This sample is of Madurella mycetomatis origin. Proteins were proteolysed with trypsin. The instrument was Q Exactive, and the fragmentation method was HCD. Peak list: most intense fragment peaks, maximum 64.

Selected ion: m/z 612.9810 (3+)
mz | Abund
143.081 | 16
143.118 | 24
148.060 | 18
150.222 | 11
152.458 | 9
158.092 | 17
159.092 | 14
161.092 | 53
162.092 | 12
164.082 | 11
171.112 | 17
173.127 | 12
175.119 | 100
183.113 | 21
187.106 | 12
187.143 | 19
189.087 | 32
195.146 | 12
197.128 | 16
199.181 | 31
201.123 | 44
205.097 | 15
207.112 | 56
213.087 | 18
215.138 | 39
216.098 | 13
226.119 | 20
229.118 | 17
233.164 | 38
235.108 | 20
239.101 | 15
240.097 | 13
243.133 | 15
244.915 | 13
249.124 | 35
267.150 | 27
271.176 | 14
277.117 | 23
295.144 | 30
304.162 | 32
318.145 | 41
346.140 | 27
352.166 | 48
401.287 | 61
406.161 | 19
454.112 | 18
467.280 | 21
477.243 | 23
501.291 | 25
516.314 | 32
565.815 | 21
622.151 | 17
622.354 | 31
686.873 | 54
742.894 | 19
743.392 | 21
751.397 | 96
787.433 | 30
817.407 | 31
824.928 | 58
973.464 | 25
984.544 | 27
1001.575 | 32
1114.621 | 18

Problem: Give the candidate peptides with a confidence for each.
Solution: TSFEELETLRDDIIR (firm, 99%)

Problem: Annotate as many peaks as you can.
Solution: {"158.09": "y_1-NH3", "161.09": "a_2", "175.12": "y_1", "187.14": "internal-TL-CO", "189.09": "b_2", "197.13": "internal-TL-H2O", "201.12": "internal-DI-CO", "207.11": "internal-SF-CO", "215.14": "internal-TL", "229.12": "internal-DI", "235.11": "internal-SF", "243.13": "internal-EL", "249.12": "internal-FE-CO", "271.18": "y_2-NH3", "277.12": "internal-FE", "318.15": "b_3-H2O", "401.29": "y_3", "406.16": "internal-FEE", "501.29": "y_8²⁺", "516.31": "y_4", "565.82": "y_9²⁺", "622.35": "y_10²⁺", "686.87": "y_11²⁺", "751.40": "y_12²⁺", "824.93": "y_13²⁺", "984.54": "y_8-NH3", "1001.58": "y_8"}

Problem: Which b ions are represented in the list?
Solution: b2.

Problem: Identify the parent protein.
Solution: Ras-related protein Rap-1 (MMYC01_202055, A0A175WB95), residues 88 to 102.

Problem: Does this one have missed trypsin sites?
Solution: Uncut after R10; total 1.

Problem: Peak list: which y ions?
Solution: y1, y3, y4, y8, y9, y10, y11, y12 and y13.